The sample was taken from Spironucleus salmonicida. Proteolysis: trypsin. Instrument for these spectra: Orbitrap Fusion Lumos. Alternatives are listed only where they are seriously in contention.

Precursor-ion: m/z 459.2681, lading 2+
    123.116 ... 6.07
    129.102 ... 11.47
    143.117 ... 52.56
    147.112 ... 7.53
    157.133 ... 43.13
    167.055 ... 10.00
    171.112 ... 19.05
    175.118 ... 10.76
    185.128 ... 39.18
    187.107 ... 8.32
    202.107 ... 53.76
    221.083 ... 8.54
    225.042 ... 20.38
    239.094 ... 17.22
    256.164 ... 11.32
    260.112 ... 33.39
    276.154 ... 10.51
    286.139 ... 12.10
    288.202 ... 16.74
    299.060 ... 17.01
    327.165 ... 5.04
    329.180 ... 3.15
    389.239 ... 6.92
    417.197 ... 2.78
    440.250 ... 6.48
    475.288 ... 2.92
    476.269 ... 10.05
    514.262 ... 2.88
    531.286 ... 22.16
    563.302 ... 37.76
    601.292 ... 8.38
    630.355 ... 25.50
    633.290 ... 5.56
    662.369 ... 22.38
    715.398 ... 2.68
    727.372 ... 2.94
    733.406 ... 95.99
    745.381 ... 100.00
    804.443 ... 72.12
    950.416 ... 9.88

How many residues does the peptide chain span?
A total of 9 residues.

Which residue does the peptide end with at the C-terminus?
Residue: lysine (K).

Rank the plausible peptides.
IAAVSSLEK
Confidence: 99%

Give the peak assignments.
147.112	y1
276.154	y2
389.239	y3
476.269	y4
563.302	y5
662.369	y6
733.406	y7
804.443	y8
185.128	b2
256.164	b3
129.102	y1-H2O
715.398	y7-H2O
157.133	a2
143.117	internal AV-CO
171.112	internal AV
187.107	internal VS
329.180	internal AAVS
417.197	internal SSLE